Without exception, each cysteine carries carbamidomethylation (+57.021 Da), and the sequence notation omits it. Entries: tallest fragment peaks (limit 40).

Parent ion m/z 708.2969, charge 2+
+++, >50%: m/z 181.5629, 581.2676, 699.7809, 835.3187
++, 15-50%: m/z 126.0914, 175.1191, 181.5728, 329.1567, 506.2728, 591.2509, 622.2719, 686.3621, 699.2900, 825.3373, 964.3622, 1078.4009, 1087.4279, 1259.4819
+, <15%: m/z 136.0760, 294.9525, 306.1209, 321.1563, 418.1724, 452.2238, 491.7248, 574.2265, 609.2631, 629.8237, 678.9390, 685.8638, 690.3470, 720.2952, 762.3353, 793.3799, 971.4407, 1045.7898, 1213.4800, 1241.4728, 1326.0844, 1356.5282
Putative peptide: RGDFDEDENYR, probability 0.99
Formula: C58H82N18O24
Matched intensity: 63%
Bond coverage: 8 of 10
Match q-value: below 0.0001
Precursor neutral mass: 1414.579 Da
Residues whose order the peaks leave open: G2-D3, F4-D5
Annotated peaks:
Y immonium 136.0760
y(1) 175.1191
y(2)-NH3 321.1563
b(3) 329.1567
y(3) 452.2238
b(5)-NH3 574.2265
y(4) 581.2676
b(5) 591.2509
precursor-H2O++ 699.2900
precursor-NH3++ 699.7809
b(6) 720.2952
y(6) 825.3373
b(7) 835.3187
b(8) 964.3622
b(9) 1078.4009
y(8) 1087.4279
a(10) 1213.4800
b(10) 1241.4728
y(10) 1259.4819

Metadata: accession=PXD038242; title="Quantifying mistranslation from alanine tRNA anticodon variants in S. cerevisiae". Source organism: Saccharomyces cerevisiae. Sample conditions: material: cells; medium: medium lacking leucine and uracil. Digest: trypsin. How were the spectra acquired? On Orbitrap Eclipse, using HCD.